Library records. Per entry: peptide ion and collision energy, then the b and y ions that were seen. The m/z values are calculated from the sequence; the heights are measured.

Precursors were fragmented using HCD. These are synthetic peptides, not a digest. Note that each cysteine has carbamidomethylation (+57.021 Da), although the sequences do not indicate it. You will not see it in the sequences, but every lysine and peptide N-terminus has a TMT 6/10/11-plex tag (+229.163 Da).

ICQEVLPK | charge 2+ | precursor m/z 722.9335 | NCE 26
343.254 29 b1
376.276 9 y1
473.328 100 y2
503.285 12 b2
586.413 24 y3
631.344 10 b3
685.481 14 y4
760.386 26 b4
814.524 9 y5
859.455 35 b5
942.582 7 y6
972.539 61 b6
1069.591 1 b7
1102.613 21 y7

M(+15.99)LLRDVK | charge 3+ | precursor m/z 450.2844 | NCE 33
373.740 7 y4++
376.276 100 y1
377.206 16 b1
380.241 9 b4++
430.282 23 y5++
437.755 23 b5++
475.344 64 y2
486.824 39 y6++
490.290 30 b2
590.371 57 y3
603.374 9 b3

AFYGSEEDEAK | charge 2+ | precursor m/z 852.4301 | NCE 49
301.207 100 b1
376.276 23 y1
447.313 16 y2
448.276 41 b2
576.355 10 y3
611.339 11 b3
668.361 9 b4
691.382 3 y4
755.393 5 b5
820.425 2 y5
884.435 3 b6
1013.478 1 b7
1093.521 1 y8
1128.505 5 b8

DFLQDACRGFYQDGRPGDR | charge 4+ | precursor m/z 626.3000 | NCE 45
175.119 100 y1
222.614 19 y4++
290.146 4 y2
300.664 3 y5++
329.175 91 y6++
345.197 69 b1
347.167 16 y3
386.688 2 y7++
444.220 87 y4
492.266 73 b2
532.249 3 y9++
605.350 39 b3
605.784 2 y10++
618.306 3 b8++
634.294 7 y11++
646.816 3 b9++
712.345 4 y12++
720.351 7 b10++
733.408 10 b4
848.435 31 b5
919.472 8 b6
923.425 3 b13++
1079.503 3 b7

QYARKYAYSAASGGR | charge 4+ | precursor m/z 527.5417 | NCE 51
175.119 100 y1
232.140 9 y2
289.162 19 y3
358.229 62 b1
374.719 7 b4++
376.194 41 y4
447.231 39 y5
501.622 6 b8+++
518.268 25 y6
521.292 53 b2
530.633 9 b9+++
554.312 9 b10+++
592.329 25 b3
605.300 39 y7
670.398 4 b7++
748.430 16 b4
768.363 17 y8
795.446 6 b9++
839.401 15 y9
1002.464 8 y10

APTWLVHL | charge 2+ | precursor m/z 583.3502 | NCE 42
269.161 76 y2
301.207 53 b1
368.229 6 y3
398.260 4 b2
499.308 45 b3
685.387 100 b4
798.471 66 b5
897.540 15 b6